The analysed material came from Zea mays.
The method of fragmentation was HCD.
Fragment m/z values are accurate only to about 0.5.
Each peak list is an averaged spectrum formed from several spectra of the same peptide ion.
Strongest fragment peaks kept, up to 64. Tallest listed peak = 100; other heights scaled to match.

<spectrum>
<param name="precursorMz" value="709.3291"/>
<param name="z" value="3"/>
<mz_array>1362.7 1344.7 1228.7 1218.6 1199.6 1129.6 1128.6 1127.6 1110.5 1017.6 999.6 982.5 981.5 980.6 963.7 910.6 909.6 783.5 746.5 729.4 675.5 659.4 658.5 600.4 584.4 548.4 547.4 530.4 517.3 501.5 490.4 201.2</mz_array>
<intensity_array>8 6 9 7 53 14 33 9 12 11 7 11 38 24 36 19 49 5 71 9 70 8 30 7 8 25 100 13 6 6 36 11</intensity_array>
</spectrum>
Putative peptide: EAGGPAYHDTFAYAQGPFAR, 99%
Modifications: none | Elemental formula: C97H132N26O29 | Calculated monoisotopic mass: 2124.9654 Da | Intensity explained: 94%
Marked peaks: y4 (490.4), y5 (547.4), y6 (675.5), y7 (746.5), y8 (909.6), y9 (980.6), y10 (1127.6), y11 (1228.7), y18++ (963.7), b2 (201.2), b8 (783.5), b10 (999.6), y5-NH3 (530.4), y6-NH3 (658.5), y7-NH3 (729.4), y10-NH3 (1110.5), b10-H2O (981.5), b11-H2O (1128.6), b12-H2O (1199.6), b12-H2O++ (600.4), b13-H2O (1362.7), y5 isotope (548.4), y6-NH3 isotope (659.4), y8 isotope (910.6), b10-H2O isotope (982.5), b11-H2O isotope (1129.6)